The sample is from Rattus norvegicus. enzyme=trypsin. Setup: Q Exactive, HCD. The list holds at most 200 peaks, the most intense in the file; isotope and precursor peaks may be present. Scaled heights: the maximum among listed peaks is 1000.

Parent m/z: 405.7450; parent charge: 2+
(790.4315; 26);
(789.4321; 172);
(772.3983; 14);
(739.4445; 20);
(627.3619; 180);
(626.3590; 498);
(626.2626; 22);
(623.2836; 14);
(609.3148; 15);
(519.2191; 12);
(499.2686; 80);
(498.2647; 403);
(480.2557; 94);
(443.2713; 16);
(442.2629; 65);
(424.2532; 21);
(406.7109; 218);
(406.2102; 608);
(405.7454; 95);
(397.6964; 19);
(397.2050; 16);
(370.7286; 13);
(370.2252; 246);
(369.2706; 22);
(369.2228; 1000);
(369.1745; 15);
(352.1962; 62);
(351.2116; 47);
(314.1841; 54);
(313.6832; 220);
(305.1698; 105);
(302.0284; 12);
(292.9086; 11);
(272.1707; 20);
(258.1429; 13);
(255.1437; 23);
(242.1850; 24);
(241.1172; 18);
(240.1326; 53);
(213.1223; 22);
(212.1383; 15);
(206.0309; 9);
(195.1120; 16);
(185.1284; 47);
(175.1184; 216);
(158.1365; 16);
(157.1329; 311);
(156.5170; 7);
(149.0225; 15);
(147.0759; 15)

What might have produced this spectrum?
ALKEPPR
Certainty: secure

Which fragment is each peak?
ion	m/z
a2	157.1329
a2 13C	158.1365
y1	175.1184
b2	185.1284
int PP	195.1120
b4-NH3 2+	213.1223
int KE-H2O	240.1326
int LK	242.1850
y2-NH3	255.1437
int KE	258.1429
y2	272.1707
y5-NH3 2+	305.1698
y5 2+	313.6832
y5 2+ 13C	314.1841
y3-H2O	351.2116
y3-NH3	352.1962
y3	369.2228
y3 13C	370.2252
precursor 2+	405.7454
b4-H2O	424.2532
b4	442.2629
y4-H2O	480.2557
y4	498.2647
y4 13C	499.2686
y5	626.3590
y5 13C	627.3619
y6	739.4445

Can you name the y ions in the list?
y1, y2, y3, y4, y5 and y6.